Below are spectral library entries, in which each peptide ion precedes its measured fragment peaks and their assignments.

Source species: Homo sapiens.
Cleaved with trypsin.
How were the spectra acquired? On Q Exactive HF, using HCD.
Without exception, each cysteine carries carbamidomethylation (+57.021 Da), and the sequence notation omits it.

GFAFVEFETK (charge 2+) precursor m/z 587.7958
mass: 102.055; int: 228; annotation: immonium E
mass: 104.053; int: 364
mass: 110.071; int: 141
mass: 120.081; int: 998; annotation: immonium F
mass: 129.102; int: 158; annotation: y1-H2O
mass: 130.065; int: 158
mass: 130.086; int: 224; annotation: y1-NH3
mass: 136.075; int: 962
mass: 147.112; int: 214; annotation: y1
mass: 159.091; int: 142
mass: 165.055; int: 338
mass: 175.086; int: 999
mass: 175.121; int: 190
mass: 177.102; int: 588; annotation: a2
mass: 180.102; int: 721
mass: 182.081; int: 582
mass: 197.128; int: 205
mass: 200.139; int: 171
mass: 201.087; int: 190
mass: 201.123; int: 235
mass: 205.097; int: 403; annotation: b2
mass: 215.138; int: 332
mass: 244.098; int: 236
mass: 261.126; int: 784
mass: 263.139; int: 246
mass: 276.135; int: 224; annotation: b3
mass: 314.113; int: 144
mass: 366.144; int: 488
mass: 370.136; int: 144
mass: 374.207; int: 161
mass: 384.154; int: 187
mass: 388.147; int: 143
mass: 402.234; int: 491
mass: 570.296; int: 275
mass: 653.310; int: 153; annotation: y5
mass: 687.305; int: 172
mass: 732.430; int: 268
mass: 752.382; int: 186; annotation: y6
mass: 800.391; int: 445
mass: 913.478; int: 257
Match confidence: 0.99